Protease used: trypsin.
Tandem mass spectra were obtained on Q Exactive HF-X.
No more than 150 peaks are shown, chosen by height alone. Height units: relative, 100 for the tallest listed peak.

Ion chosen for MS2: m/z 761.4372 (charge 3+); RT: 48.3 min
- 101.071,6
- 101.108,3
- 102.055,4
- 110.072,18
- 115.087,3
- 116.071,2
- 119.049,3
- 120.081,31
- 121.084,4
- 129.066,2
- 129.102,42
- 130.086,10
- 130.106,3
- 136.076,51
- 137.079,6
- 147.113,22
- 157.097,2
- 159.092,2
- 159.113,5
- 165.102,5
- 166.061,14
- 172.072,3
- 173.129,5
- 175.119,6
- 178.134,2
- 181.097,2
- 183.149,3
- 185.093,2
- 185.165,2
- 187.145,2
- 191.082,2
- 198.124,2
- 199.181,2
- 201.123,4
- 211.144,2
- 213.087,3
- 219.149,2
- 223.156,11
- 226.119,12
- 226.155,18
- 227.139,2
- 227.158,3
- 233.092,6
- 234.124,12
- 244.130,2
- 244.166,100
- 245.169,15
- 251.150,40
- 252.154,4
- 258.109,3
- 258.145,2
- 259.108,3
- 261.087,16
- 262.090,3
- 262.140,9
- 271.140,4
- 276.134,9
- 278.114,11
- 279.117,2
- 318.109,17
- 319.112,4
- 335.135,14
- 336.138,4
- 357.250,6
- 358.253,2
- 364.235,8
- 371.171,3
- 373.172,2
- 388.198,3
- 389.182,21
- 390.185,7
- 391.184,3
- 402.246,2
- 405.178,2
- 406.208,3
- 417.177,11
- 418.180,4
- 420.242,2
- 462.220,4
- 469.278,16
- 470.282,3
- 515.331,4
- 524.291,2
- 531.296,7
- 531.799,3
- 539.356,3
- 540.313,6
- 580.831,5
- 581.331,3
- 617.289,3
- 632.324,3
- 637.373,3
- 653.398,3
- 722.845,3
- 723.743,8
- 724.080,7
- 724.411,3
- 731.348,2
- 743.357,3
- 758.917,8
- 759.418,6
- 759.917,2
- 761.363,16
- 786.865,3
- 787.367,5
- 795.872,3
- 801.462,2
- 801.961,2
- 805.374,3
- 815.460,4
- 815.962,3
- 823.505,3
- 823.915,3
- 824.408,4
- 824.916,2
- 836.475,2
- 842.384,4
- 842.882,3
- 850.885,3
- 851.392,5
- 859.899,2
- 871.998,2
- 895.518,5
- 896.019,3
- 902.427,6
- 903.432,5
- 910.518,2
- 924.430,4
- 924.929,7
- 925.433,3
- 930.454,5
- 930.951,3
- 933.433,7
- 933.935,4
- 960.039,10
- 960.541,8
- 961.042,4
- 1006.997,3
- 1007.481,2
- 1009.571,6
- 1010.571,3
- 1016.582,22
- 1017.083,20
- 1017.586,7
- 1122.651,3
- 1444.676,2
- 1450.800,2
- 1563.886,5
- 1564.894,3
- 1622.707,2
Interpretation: LHLEGNRLQVLGEGLLAPQPK [0.99]
PTMs: none; Elemental formula: C102H172N30O29; Calculated mass: 2281.2906 Da; Share of listed intensity explained: 48%; Cleavages seen: 14 of 20; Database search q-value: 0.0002; Order taken from the database: G5-Q9, G12-E13, P18-Q19
What each peak is: Q immonium (101.071), K immonium (101.108), E immonium (102.055), H immonium (110.072), y1-H2O (129.102), y1-NH3 (130.086), y1-H2O+i (130.106), y1 (147.113), a2 (223.156), y2-H2O (226.155), y2-NH3 (227.139), y2-H2O+i (227.158), y2 (244.166), y2+i (245.169), b2 (251.150), b2+i (252.154), b3 (364.235), y4 (469.278), y4+i (470.282), b9(2+) (531.296), b9(2+)+i (531.799), y5 (540.313), b10(2+) (580.831), b10(2+)+i (581.331), b11(2+) (637.373), y6 (653.398), y20(3+) (723.743), y20(3+)+i (724.080), y20(3+)+2i (724.411), b14(2+) (758.917), b14(2+)+i (759.418), b14(2+)+2i (759.917), b15(2+) (815.460), b15(2+)+i (815.962), y8 (823.505), b16(2+) (871.998), y17(2+) (895.518), y17(2+)+i (896.019), y18(2+) (960.039), y18(2+)+i (960.541), y18(2+)+2i (961.042), y10 (1009.571), y10+i (1010.571), y19(2+) (1016.582), y19(2+)+i (1017.083), y19(2+)+2i (1017.586), y11 (1122.651)